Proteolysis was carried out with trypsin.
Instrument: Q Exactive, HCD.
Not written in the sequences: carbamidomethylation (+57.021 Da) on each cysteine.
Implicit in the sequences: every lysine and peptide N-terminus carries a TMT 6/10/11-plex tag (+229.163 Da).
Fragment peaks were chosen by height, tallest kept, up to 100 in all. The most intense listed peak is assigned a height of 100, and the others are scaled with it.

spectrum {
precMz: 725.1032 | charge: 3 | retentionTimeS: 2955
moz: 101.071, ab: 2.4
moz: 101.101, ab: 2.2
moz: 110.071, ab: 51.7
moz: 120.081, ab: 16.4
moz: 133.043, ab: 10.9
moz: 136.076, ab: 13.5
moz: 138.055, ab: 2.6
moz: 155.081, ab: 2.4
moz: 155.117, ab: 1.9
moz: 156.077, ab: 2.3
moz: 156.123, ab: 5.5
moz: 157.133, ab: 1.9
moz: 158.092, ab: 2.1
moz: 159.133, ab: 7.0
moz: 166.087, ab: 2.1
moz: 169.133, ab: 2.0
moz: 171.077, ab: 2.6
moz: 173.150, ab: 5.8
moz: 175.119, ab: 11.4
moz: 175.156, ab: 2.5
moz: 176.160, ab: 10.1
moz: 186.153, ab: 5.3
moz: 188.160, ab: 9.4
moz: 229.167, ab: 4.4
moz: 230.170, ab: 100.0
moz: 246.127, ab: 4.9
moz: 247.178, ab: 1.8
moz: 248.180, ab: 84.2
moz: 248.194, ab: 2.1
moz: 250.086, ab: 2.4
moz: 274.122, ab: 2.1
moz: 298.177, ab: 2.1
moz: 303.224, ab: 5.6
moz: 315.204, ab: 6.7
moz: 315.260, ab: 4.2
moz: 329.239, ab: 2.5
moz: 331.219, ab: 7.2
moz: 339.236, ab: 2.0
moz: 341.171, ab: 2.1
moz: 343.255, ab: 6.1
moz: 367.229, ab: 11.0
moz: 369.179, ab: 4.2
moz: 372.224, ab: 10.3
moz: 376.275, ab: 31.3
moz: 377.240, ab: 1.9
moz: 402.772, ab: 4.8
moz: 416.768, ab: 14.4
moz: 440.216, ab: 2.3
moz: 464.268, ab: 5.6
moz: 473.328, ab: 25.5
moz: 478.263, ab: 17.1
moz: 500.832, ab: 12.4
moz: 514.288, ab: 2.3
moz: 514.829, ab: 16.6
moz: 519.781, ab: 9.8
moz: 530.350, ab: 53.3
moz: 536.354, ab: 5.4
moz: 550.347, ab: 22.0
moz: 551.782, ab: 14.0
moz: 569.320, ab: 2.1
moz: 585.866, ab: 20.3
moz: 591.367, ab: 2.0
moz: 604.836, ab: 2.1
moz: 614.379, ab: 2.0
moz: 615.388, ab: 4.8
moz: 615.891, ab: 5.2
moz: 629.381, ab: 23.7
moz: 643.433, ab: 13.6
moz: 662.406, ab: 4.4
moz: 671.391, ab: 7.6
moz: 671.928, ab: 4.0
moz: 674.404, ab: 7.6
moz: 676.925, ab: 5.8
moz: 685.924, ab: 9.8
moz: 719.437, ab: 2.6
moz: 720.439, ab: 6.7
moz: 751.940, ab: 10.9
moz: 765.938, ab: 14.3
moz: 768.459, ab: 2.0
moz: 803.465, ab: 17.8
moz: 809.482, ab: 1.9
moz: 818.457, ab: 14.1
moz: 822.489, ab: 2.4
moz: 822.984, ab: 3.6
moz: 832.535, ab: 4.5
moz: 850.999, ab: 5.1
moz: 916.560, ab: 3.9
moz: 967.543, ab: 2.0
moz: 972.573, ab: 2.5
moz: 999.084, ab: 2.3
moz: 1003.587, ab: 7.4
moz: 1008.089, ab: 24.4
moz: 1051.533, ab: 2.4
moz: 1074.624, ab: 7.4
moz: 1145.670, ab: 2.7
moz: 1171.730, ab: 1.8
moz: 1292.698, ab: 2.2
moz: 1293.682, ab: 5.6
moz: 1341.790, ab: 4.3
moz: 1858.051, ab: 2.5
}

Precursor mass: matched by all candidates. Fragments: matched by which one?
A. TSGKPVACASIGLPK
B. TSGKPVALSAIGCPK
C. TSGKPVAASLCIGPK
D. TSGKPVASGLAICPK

Result: C, TSGKPVAASLCIGPK. Totals of matched b and y ions: 14 for A, 14 for B, 19 for C and 12 for D.

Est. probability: 0.99
Fragment matches: 376.275 (y1); 473.328 (y2); 530.350 (y3); 643.433 (y4); 803.465 (y5); 1003.587 (y7); 1074.624 (y8); 671.391 (y11²⁺); 331.219 (b1); 832.535 (b4); 416.768 (b4²⁺); 514.829 (b6²⁺); 550.347 (b7²⁺); 585.866 (b8²⁺); 629.381 (b9²⁺); 685.924 (b10²⁺); 765.938 (b11²⁺); 822.489 (b12²⁺); 850.999 (b13²⁺); 676.925 (b10-H2O²⁺); 303.224 (a1); 133.043 (immonium C(cam)); 230.170 (intact tag); 822.984 (b12²⁺ M+1)